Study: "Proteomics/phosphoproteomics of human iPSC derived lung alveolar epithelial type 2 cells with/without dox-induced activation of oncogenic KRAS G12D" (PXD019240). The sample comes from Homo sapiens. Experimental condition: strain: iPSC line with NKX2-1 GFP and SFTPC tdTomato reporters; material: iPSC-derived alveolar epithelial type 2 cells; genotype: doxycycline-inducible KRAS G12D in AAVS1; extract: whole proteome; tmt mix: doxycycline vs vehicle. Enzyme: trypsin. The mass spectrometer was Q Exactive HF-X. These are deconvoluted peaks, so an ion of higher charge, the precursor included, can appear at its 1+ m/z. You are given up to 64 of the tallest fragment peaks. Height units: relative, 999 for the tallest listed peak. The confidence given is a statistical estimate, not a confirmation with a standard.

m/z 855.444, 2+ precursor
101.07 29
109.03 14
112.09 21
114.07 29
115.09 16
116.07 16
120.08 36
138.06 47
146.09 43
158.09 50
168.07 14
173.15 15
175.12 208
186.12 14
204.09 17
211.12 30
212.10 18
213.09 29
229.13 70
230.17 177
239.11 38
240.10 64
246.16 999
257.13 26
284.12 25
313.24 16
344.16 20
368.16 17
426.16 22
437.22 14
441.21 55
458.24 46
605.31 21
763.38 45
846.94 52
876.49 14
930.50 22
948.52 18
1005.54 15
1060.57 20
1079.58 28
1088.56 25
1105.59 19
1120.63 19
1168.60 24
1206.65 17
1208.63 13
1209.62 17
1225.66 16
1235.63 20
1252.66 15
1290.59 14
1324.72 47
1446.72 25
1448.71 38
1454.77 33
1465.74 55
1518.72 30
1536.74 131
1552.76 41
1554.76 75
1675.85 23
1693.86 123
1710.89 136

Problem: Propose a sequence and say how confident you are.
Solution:
  QQEGFK(tmt)GTFPDAR [99%]

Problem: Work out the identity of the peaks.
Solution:
mz,ion
175.12,y1 +R
246.16,y2 +A
458.24,y4 +PD
605.31,y5 +F
763.38,y7 +GT
1120.63,y8 +K(tmt)
1324.72,y10 +GF
257.13,b2 +QQ
1105.59,b8
1252.66,b9 +F
158.09,y1-NH3
344.16,y3-NH3
441.21,y4-NH3
239.11,b2-H2O
240.10,b2-NH3
368.16,b3-H2O
426.16,b4-NH3
930.50,b6-NH3
1088.56,b8-NH3
1235.63,b9-NH3
1446.72,b11-H2O
101.07,a1
229.13,a2
213.09,internal-PD
284.12,internal-PDA
112.09,immonium R-NH3
120.08,immonium F
230.17,tag ion

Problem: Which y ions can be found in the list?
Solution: y1, y2, y4, y5, y7, y8 and y10.

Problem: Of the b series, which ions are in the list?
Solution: b2, b8 and b9.

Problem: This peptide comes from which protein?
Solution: Non-POU domain-containing octamer-binding protein (NONO, Q15233), residues 366 to 378.